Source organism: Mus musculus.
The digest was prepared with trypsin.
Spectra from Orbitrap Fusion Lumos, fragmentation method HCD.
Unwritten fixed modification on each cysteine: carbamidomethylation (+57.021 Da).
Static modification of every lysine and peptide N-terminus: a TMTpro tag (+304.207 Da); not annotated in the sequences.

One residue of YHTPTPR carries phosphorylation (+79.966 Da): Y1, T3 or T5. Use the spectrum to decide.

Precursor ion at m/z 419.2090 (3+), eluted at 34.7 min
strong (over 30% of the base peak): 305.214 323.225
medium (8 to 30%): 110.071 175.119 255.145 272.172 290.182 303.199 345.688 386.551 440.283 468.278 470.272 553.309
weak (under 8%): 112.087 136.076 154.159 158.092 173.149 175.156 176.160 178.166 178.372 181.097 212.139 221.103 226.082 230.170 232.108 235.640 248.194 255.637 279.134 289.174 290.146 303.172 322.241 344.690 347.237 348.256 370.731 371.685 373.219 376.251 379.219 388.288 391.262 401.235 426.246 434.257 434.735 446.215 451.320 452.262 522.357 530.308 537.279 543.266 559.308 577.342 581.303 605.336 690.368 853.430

T3 accounts for b2 2+ at 303.172, b1 at 468.278 and b2 at 605.336, which Y1 cannot do. The assignment to T3 agrees with y4 2+ at 235.640, y3 at 373.219 and y4 at 470.272, while the assignment to T5 does not. The site is T3: YHT(+79.97)PTPR.

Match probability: 0.99
Ion assignments: 305.214 [whole tag], 110.071 [H immonium], 468.278 [b1], 470.272 [y4], 175.119 [y1], 440.283 [a1], 345.688 [y6-H3PO4 2+], 272.172 [y2], 386.551 [p-H3PO4 3+], 255.145 [y2-NH3], 553.309 [y5-H3PO4], 690.368 [y6-H3PO4], 344.690 [b3-H3PO4 2+], 452.262 [y4-H2O], 303.172 [b2 2+], 136.076 [Y immonium], 605.336 [b2], 373.219 [y3], 158.092 [y1-NH3], 112.087 [R-NH3 immonium], 235.640 [y4 2+], 577.342 [a2]